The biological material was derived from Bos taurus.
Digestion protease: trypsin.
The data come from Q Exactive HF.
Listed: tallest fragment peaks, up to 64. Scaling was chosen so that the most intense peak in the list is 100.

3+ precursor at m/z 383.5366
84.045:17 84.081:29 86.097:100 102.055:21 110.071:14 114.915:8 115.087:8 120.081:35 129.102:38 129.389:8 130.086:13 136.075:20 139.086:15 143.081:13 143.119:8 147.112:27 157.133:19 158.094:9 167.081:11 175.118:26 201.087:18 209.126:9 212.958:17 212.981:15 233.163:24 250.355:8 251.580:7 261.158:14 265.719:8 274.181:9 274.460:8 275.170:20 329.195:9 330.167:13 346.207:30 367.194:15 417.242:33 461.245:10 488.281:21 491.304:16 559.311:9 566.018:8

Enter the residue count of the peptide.
Length: 12 residues.

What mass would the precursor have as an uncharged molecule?
That works out to 1147.588 Da: (m/z − 1.00728) × 3.

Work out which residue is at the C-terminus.
Lysine (K).

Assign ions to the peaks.
y1 +K 147.112 | y3 +GA 275.170 | y4 +A 346.207 | y5 +A 417.242 | y5^2 209.126 | y6 +A 488.281 | b2 +FI 261.158 | y1-H2O 129.102 | y1-NH3 130.086 | a2 233.163 | int AA-CO 115.087 | int AA 143.081 | int AE 201.087 | immonium E-H2O 84.045 | immonium K-NH3 84.081 | immonium L/I 86.097 | immonium E 102.055 | immonium F 120.081

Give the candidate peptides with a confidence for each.
FIAEEAAAAGAK (0.99)

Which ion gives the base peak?
That's immonium L/I at m/z 86.097, in other words the immonium ion of leucine or isoleucine.

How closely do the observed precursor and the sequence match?
The error is +0.5 ppm, given a calculated m/z of 383.5364.

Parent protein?
Inositol-1-monophosphatase (IMPA2, E1BPR2), residues 134 to 145.